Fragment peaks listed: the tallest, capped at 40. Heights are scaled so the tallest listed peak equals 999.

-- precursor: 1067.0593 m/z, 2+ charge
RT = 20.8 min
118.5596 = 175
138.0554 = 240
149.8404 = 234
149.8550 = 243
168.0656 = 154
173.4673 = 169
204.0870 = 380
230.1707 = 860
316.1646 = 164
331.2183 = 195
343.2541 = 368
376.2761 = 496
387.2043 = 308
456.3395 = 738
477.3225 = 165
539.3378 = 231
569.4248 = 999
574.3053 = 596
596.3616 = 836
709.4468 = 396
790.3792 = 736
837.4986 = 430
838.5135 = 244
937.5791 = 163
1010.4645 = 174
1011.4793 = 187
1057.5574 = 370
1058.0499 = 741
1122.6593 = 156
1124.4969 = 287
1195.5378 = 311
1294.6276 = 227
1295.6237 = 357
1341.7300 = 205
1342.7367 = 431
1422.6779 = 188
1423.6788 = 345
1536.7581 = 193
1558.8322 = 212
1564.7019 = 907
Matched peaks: y14 (1124.50), y15 (1195.54), y20 (1564.70), b1 (343.25), b2 (456.34), b3 (569.42), b16 (1558.83), precursor-H2O++ (1058.05), tag ion (230.17)
Proposed peptides: {"(+229.16)-LLLPAGGSAGSGSSSSGSAGGAR": 0.90}
Modifications: a TMT 6/10/11-plex tag on the N-terminus; Chemical formula: C84[13C]4H150N27[15N]O33; Monoisotopic mass: 2132.1025 Da; Intensity explained: 37%; Backbone bonds with an ion: 6 of 22; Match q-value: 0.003; Protein: Chitinase (CHLRE_10g458350v5, A0A2K3DBP7); Neutral mass: 2132.104 Da; Residues whose order the peaks leave open: P4-S8, G10-S16, G17-R23

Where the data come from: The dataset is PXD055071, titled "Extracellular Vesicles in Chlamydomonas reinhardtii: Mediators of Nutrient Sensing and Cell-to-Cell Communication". The analysed material came from Chlamydomonas reinhardtii. The proteins underwent trypsin digestion. Peptides were fragmented with HCD and the spectra were recorded on Orbitrap Fusion.